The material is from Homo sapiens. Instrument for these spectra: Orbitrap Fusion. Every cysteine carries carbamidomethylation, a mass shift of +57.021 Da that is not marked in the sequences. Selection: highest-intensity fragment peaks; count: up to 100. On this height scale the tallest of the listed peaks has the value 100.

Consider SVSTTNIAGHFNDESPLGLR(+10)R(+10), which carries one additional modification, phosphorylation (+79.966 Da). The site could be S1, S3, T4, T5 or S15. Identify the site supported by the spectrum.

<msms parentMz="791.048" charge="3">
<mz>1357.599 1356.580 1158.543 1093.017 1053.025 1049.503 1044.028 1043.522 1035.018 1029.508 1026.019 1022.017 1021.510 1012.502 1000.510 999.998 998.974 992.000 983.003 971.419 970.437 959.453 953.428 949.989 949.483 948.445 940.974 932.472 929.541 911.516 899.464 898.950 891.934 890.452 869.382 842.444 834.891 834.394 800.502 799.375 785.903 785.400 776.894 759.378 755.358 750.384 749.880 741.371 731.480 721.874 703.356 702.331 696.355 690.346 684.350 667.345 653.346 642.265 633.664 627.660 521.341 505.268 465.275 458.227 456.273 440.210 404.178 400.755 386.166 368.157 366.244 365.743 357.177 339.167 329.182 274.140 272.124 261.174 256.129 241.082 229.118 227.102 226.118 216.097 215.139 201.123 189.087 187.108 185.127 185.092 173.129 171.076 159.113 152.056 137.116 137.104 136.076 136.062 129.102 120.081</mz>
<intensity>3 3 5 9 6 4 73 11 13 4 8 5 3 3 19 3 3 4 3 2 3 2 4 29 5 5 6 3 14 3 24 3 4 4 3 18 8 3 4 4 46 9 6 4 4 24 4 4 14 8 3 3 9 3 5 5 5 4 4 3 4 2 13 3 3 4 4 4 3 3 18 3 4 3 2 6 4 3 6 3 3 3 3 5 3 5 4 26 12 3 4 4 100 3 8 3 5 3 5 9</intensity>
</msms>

Modified at S15: SVSTTNIAGHFNDES(ph)PLGLR(+10)R(+10). Ion evidence (y13^2 at 799.375, y14^2 at 834.891 and y16^2 at 948.445) fits S15, not T5. With the modification on S15 there is a fit to y13^2 at 799.375, y14^2 at 834.891 and y16^2 at 948.445; with it on T4 there is not. Compatible with b3 at 274.140, y14^2 at 834.891 and y16^2 at 948.445: S15. Not compatible: S3.

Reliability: near certain, 99%
Annotation: 120.081 -> imm F, 159.113 -> a2, 171.076 -> internal ST-H2O, 185.127 -> y1, 187.108 -> b2, 189.087 -> internal ST, 216.097 -> internal TN, 256.129 -> b3-H2O, 261.174 -> y4^2, 274.140 -> b3, 329.182 -> internal TNI, 357.177 -> b4-H2O, 366.244 -> y6^2, 400.755 -> y7-H3PO4^2, 404.178 -> internal STTN, 458.227 -> b5-H2O, 465.275 -> y8-H3PO4^2, 521.341 -> y4, 653.346 -> y11-H3PO4^2, 702.331 -> y11^2, 703.356 -> b7, 721.874 -> y12-H3PO4^2, 731.480 -> y6, 750.384 -> y13-H3PO4^2, 785.903 -> y14-H3PO4^2, 799.375 -> y13^2, 800.502 -> y7-H3PO4, 834.891 -> y14^2, 842.444 -> y15-H3PO4^2, 899.464 -> y16-H3PO4^2, 929.541 -> y8-H3PO4, 948.445 -> y16^2, 949.989 -> y17-H3PO4^2, 998.974 -> y17^2, 1000.510 -> y18-H3PO4^2, 1044.028 -> y19-H3PO4^2, 1049.503 -> y18^2, 1093.017 -> y19^2